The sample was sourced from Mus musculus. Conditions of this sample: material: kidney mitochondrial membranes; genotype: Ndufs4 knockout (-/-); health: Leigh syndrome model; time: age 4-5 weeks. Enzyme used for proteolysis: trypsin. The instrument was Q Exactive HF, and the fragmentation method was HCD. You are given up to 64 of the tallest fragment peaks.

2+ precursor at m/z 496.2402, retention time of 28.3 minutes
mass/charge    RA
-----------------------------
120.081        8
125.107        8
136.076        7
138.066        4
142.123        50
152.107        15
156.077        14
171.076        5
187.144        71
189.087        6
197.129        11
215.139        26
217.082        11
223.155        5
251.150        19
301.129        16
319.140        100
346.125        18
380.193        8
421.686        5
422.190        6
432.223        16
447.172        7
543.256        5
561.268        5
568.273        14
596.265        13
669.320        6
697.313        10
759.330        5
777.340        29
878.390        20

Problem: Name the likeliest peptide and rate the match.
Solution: ITSEELHY
Certainty: secure

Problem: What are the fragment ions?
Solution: imm. Y 136.076 | TS-H2O internal 171.076 | a2 187.144 | TS internal 189.087 | b2-H2O 197.129 | b2 215.139 | SE internal 217.082 | LH-CO internal 223.155 | LH internal 251.150 | y2-H2O 301.129 | y2 319.140 | SEE internal 346.125 | ELH internal 380.193 | y3 432.223 | TSEE internal 447.172 | y4-H2O 543.256 | y4 561.268 | y6-H2O 759.330 | y6 777.340 | y7 878.390